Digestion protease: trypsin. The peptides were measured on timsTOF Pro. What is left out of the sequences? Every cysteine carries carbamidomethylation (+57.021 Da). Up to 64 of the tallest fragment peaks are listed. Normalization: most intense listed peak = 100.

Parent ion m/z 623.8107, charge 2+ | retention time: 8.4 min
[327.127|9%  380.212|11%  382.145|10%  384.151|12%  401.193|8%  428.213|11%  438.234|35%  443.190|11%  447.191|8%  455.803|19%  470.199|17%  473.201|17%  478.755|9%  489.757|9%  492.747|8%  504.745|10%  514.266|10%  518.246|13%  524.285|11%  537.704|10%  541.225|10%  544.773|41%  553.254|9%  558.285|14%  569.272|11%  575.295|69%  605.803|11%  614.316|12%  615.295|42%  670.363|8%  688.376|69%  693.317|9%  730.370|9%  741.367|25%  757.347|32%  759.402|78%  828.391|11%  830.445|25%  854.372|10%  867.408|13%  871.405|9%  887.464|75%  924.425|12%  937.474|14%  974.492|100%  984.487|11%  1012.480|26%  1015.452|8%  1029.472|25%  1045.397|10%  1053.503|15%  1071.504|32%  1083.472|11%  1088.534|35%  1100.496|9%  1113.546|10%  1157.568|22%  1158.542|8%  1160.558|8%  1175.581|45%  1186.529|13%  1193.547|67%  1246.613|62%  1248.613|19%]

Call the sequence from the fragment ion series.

A precursor at m/z 623.8107 with charge 2+ means a neutral mass of 1245.607 Da.

With water plus a proton (19.018) as the starting point, the y ladder from the C-terminus reads:
y(n) 438.234: +419.216 = an unassigned stretch
y(n) 575.295: +137.061 = H
y(n) 688.376: +113.081 = L/I
y(n) 759.402: +71.026 = A
y(n) 830.445: +71.043 = A
y(n) 887.464: +57.019 = G
y(n) 974.492: +87.028 = S
y(n) 1088.534: +114.042 = N
y(n) 1175.581: +87.047 = S
Last y ion to MH+: 71.03 = A

Here is the b series, read from the N-terminus and starting from a proton (1.007):
b(n) 1029.472: +1028.465 = an unassigned stretch
b(n) 1100.496: +71.024 = A
End of the b ladder to MH+ - H2O: 128.11 = K

The complement of y 438.234 lies 220.08 from b 1029.472: a mass that would fit G + Y

These steps get as far as ASNSGAALH<220.08>AK, leaving the gaps open. Mass does not tell L from I, so L stands for either.

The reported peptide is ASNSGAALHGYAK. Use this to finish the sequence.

GY weighs 220.085, for the gap of 220.08.
Total: 1245.610 Da calculated, 1245.607 Da from the precursor.

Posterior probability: 99%
Peaks accounted for: y7++ at 380.212, y4 at 438.234, b6-H2O at 470.199, y10-H2O++ at 478.755, b7-H2O at 541.225, y11++ at 544.773, y5 at 575.295, parent-NH3++ at 615.295, y6 at 688.376, y7 at 759.402, y8 at 830.445, y9 at 887.464, y10 at 974.492, b11 at 1029.472, y11-NH3 at 1071.504, b12-NH3 at 1083.472, y11 at 1088.534, b12 at 1100.496, y12-H2O at 1157.568, y12-NH3 at 1158.542, y12 at 1175.581, parent at 1246.613